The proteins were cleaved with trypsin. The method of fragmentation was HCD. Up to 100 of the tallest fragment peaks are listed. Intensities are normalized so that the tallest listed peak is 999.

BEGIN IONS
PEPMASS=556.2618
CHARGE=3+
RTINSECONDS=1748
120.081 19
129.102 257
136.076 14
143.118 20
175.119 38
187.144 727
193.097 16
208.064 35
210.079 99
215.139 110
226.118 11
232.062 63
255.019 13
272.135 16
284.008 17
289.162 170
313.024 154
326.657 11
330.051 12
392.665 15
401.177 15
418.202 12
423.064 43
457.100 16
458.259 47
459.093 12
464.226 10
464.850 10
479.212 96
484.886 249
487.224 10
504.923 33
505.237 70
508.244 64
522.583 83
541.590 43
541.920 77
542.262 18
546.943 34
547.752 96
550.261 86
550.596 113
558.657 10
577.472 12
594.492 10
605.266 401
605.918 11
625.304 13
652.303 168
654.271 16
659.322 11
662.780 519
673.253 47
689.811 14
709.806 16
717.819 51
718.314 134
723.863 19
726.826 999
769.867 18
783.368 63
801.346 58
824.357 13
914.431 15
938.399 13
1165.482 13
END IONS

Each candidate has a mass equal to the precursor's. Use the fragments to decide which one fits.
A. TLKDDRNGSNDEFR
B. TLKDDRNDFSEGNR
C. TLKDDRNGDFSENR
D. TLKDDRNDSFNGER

TLKDDRNGDFSENR, candidate C. Compare the matched b and y ions: 11 for A, 12 for B, 17 for C and 10 for D.

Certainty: 0.99
Labelled peaks: [(175.119, "y1"), (289.162, "y2"), (418.202, "y3"), (505.237, "y4"), (652.303, "y5"), (326.657, "y5²⁺"), (824.357, "y7"), (938.399, "y8"), (547.752, "y9²⁺"), (605.266, "y10²⁺"), (662.780, "y11²⁺"), (726.826, "y12²⁺"), (484.886, "y12³⁺"), (783.368, "y13²⁺"), (522.583, "y13³⁺"), (215.139, "b2"), (458.259, "b4"), (508.244, "b9²⁺"), (689.811, "b12²⁺"), (272.135, "y2-NH3"), (401.177, "y3-NH3"), (487.224, "y4-H2O"), (654.271, "y11-NH3²⁺"), (717.819, "y12-H2O²⁺"), (718.314, "y12-NH3²⁺"), (187.144, "a2"), (550.261, "precursor-H2O³⁺"), (120.081, "imm F"), (550.596, "precursor-H2O³⁺+i")]